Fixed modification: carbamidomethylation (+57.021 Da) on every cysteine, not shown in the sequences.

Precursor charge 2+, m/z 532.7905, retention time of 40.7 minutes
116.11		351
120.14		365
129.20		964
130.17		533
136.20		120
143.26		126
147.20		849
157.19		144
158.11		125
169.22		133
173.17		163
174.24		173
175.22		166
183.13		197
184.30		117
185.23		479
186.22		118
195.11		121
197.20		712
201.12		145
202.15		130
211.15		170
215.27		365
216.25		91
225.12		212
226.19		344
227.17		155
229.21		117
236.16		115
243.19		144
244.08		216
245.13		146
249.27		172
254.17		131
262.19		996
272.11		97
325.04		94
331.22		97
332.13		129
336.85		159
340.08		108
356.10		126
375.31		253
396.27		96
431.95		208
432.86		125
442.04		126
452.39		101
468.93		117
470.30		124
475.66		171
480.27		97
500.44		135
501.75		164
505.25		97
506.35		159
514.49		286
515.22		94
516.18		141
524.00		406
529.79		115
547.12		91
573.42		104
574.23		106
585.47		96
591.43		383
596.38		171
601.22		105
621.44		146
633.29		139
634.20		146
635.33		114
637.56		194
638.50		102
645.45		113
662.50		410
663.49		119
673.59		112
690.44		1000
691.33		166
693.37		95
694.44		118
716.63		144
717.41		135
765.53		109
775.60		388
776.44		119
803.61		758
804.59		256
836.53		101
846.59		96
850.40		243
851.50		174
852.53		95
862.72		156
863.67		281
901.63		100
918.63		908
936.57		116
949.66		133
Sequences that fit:
1) RAFESVLDK, 0.99
Formula: C47H77N13O15
Calculated mass: 1063.5662 Da
Share of listed intensity explained: 34%
Bond coverage: 4 of 8
Protein: Thioredoxin (DR_0944, Q9RVS8)
Order taken from the database: R1-F3, E4-S5, V6-L7
Matched peaks:
| m/z | ion |
|---|---|
| 147.20 | y1 |
| 262.19 | y2 |
| 690.44 | y6 |
| 591.43 | b5 |
| 803.61 | b7 |
| 918.63 | b8 |
| 211.15 | b2-NH3 |
| 129.20 | a1 |
| 375.31 | y3 or b3 |
| 524.00 | precursor-H2O++ |
| 120.14 | immonium F |
| 691.33 | y6 iso1 |
| 804.59 | b7 iso1 |

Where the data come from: enzyme=trypsin. Peptides were fragmented with HCD. Fragment masses are of low resolution, good to about 0.5 m/z.